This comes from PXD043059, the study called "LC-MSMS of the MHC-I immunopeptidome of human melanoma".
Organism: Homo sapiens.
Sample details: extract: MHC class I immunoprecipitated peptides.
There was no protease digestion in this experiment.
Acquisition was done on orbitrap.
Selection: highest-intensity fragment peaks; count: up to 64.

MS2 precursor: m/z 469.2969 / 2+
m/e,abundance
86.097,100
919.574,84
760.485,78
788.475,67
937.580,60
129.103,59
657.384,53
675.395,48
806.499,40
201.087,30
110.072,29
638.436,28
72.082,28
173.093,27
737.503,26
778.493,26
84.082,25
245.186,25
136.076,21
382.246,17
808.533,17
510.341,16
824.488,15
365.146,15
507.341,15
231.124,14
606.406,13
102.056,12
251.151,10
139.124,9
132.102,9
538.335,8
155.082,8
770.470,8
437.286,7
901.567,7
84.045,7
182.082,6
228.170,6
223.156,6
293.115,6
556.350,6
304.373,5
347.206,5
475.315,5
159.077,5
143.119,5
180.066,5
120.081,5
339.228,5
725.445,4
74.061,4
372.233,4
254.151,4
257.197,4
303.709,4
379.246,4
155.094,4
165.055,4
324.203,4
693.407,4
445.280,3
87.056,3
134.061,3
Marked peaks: 132.102: y1 +L, 245.186: y2 +I, 382.246: y3 +H, 510.341: y4 +K, 638.436: y5 +K, 737.503: y6 +V, 201.087: b2 +EA, 556.350: b5 +VKK, 693.407: b6 +H, 347.206: b6++, 538.335: b5-H2O, 675.395: b6-H2O, 788.475: b7-H2O, 102.056: a1, 173.093: a2, 937.580: parent, 223.156: internal HI-CO, 228.170: internal VK, 251.151: internal HI, 257.197: internal KK, 379.246: internal KHI, 507.341: internal KKHI, 72.082: imm(V), 84.045: imm(E-H2O), 84.082: imm(K-NH3), 86.097: imm(L/I), 110.072: imm(H)
Plausible peptides:
* EAVKKHIL, secure
Molecular formula: C43H76N12O11; Mass error: +3.8 ppm; Bond coverage: 6 of 7; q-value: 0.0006; Protein: Inhibin beta A chain (INHBA, P08476); Location: 56-63; Species: Homo sapiens